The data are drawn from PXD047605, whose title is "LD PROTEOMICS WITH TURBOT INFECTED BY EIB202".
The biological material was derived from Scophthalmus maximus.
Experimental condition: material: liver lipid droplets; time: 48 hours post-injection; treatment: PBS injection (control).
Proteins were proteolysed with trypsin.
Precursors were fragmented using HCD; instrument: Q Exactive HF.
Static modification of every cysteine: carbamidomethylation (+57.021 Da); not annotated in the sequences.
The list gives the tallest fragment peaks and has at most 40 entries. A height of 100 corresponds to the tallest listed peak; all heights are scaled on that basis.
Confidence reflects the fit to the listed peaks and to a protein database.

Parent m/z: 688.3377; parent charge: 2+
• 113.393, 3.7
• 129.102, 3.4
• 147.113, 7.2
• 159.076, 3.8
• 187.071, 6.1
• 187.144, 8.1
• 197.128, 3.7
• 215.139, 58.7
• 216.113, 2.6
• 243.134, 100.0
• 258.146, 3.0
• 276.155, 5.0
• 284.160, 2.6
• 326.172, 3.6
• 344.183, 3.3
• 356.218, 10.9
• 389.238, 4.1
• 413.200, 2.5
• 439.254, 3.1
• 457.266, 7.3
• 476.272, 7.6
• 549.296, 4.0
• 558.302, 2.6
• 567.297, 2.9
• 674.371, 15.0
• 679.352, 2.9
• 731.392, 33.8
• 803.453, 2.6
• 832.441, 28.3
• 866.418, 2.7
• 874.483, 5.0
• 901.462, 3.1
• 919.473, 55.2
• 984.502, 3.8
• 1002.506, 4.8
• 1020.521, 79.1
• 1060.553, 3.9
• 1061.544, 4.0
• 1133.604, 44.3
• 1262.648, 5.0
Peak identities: y1 147.113 | y2 276.155 | y3 389.238 | y4 476.272 | y7 803.453 | y8 874.483 | y10 1060.553 | b2 187.071 | y1-H2O 129.102 | y2-H2O 258.146 | a2 159.076
Best candidate: GEEGEADIVSLEK
Confidence: highly likely, 90%
Theoretical neutral mass: 1374.6515 Da
Measured neutral mass: 1374.661 Da
Residues the ladder does not order: G1-E2, G4-E5, D7-V9